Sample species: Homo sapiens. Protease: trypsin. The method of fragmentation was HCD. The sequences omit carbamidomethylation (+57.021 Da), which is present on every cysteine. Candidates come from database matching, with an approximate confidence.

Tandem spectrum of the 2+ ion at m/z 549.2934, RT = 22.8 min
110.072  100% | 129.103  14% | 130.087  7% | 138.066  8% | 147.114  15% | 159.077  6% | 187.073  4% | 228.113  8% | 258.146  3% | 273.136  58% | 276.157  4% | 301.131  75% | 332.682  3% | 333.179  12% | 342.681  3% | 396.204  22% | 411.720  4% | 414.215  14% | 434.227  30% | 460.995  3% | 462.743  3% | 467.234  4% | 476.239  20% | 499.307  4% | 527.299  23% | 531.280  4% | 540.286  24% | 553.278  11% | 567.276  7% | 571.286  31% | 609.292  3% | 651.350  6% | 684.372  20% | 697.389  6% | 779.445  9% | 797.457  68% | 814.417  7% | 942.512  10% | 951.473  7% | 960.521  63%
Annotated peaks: imm H at 110.072; y1-H2O at 129.103; y1-NH3 at 130.087; y1 at 147.114; TG internal at 159.077; GE internal at 187.073; y2-H2O at 258.146; a2 at 273.136; y2 at 276.157; b2 at 301.131; b5(2+) at 332.682; y3 at 333.179; b3-H2O at 396.204; b7(2+) at 411.720; b3 at 414.215; y4 at 434.227; b8-H2O(2+) at 467.234; b8(2+) at 476.239; a4 at 499.307; b4 at 527.299; precursor-H2O(2+) at 540.286; y5-H2O at 553.278; y5 at 571.286; y6 at 684.372; y7-H2O at 779.445; y7 at 797.457; y8-H2O at 942.512; b8 at 951.473; y8 at 960.521
Assignment: HYIIHTGEK (50%) or HYLIHTGEK (50%)
Leucine and isoleucine cannot be told apart here.